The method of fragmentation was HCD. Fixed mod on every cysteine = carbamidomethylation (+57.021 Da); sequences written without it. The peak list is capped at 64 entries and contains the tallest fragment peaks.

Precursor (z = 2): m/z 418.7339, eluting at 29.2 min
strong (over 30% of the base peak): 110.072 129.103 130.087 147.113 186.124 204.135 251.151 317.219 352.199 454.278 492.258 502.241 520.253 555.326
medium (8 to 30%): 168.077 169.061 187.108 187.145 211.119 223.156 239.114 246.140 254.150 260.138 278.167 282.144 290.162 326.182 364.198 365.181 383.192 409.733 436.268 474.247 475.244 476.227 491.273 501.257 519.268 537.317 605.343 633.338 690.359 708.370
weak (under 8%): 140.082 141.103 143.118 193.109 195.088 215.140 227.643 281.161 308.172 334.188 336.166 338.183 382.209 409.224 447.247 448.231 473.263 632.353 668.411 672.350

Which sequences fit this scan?
[-17.0265]-QGLTHLGK (very high)

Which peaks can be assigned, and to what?
- 110.072: imm(H)
- 129.103: y1-H2O
- 130.087: y1-NH3
- 147.113: y1
- 169.061: b2
- 186.124: y2-H2O
- 187.108: y2-NH3
- 187.145: internal LT-CO
- 204.135: y2
- 211.119: internal TH-CO
- 215.140: internal LT
- 223.156: internal HL-CO
- 227.643: y4^2+
- 239.114: internal TH
- 251.151: internal HL
- 254.150: a3
- 278.167: y5^2+
- 282.144: b3
- 308.172: internal HLG
- 317.219: y3
- 334.188: internal LTH-H2O
- 352.199: internal LTH
- 365.181: b4-H2O
- 383.192: b4
- 409.733: parent-H2O^2+
- 436.268: y4-H2O
- 454.278: y4
- 492.258: a5
- 502.241: b5-H2O
- 520.253: b5
- 537.317: y5-H2O
- 555.326: y5
- 605.343: a6
- 633.338: b6
- 668.411: y6
- 672.350: b7-H2O
- 690.359: b7